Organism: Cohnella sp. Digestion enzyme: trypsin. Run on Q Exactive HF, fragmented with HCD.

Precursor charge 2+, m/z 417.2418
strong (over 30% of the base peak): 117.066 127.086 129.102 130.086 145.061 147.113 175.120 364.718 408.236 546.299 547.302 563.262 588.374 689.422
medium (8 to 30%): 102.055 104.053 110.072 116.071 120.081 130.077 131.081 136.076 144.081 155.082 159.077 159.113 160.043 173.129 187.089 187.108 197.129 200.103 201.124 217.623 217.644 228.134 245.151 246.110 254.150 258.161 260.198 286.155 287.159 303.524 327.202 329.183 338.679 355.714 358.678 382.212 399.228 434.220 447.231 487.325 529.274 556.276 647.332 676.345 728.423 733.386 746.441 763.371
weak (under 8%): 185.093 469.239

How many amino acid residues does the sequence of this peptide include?
It contains 8 residues.

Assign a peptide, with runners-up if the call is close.
SGTTNLIK - 0.99

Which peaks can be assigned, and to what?
147.113 y1
260.198 y2
487.325 y4
588.374 y5
689.422 y6
746.441 y7
145.061 b2
246.110 b3
129.102 y1-H2O
130.086 y1-NH3
364.718 y7-H2O(2+)
556.276 b6-H2O
117.066 a2
408.236 parent-H2O(2+)
131.081 internal GT-CO
159.077 internal GT
228.134 internal NL
329.183 internal TNL